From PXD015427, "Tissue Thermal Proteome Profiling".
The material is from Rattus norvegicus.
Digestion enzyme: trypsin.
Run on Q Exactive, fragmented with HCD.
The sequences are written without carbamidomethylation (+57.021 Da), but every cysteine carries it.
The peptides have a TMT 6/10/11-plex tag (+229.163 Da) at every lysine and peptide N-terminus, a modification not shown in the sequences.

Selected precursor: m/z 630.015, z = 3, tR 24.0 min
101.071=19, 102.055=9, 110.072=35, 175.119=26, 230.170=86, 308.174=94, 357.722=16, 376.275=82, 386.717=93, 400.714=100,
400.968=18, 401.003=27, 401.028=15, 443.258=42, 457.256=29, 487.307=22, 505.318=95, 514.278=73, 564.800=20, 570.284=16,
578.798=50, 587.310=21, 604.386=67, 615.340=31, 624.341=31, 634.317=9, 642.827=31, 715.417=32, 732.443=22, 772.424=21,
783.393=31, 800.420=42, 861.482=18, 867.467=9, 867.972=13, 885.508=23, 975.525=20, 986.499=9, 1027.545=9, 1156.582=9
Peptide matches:
  RGGDGQINEQVEK [99%]
Mods: only the fixed ones | Chemical formula: C73[13C]8H136N22[15N]2O27 | Calculated monoisotopic mass: 1887.0216 Da | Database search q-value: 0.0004 | Protein match: Peroxisomal membrane protein PEX14 (Pex14, Q642G4) | Position in protein: 350-362 | Organism: Rattus norvegicus | Observed mass: 1887.023 Da
Annotated peaks:
- 101.071: imm(Q)
- 102.055: imm(E)
- 230.170: cleaved tag
- 308.174: b4++
- 357.722: y4-H2O++
- 376.275: y1
- 400.714: b6++
- 457.256: b7++
- 487.307: y2-H2O
- 505.318: y2
- 514.278: b8++
- 570.284: b9-NH3++
- 578.798: b9++
- 604.386: y3
- 615.340: b4
- 624.341: p-NH3+++
- 634.317: b10-NH3++
- 642.827: b10++
- 715.417: y4-NH3
- 732.443: y4
- 772.424: a6
- 783.393: b6-NH3
- 800.420: b6
- 861.482: y5
- 975.525: y6
- 1027.545: b8
- 1156.582: b9